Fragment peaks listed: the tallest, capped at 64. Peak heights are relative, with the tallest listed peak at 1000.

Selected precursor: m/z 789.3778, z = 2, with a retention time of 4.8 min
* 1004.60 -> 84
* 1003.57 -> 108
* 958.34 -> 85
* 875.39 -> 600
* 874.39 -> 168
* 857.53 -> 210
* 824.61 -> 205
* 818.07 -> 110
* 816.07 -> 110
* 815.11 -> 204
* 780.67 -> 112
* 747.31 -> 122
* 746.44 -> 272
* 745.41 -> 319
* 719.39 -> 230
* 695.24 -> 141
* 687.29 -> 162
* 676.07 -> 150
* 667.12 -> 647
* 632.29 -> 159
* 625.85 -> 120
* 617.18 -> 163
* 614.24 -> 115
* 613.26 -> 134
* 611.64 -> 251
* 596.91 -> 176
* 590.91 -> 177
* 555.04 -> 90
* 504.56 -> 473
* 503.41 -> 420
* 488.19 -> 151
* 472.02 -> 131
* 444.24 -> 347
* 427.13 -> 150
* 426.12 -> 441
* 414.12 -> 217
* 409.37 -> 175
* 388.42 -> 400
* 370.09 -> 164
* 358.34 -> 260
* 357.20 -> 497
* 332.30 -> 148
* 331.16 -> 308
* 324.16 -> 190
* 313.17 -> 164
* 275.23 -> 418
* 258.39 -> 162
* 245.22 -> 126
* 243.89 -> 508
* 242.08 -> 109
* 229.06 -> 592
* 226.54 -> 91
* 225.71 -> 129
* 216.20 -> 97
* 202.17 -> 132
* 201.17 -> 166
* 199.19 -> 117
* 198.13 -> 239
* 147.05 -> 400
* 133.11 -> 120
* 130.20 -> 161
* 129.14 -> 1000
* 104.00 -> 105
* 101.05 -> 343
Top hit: LDQSMEENQDLKK (secure, 99%)
Chemical formula: C64H108N18O26S
Bonds covered: 10 of 12
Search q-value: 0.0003
Labelled peaks:
  147.05 y1
  275.23 y2
  388.42 y3
  503.41 y4
  745.41 y6
  874.39 y7
  1003.57 y8
  229.06 b2
  357.20 b3
  444.24 b4
  129.14 y1-H2O
  687.29 b6-NH3
  201.17 a2
  780.67 parent-H2O++
  104.00 imm. M
  1004.60 y8 isotope

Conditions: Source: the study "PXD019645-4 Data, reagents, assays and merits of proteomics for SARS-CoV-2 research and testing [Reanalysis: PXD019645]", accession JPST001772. The protease used was trypsin. For these measurements the instrument was Orbitrap Fusion Lumos. Fragment tolerance: 0.5 m/z.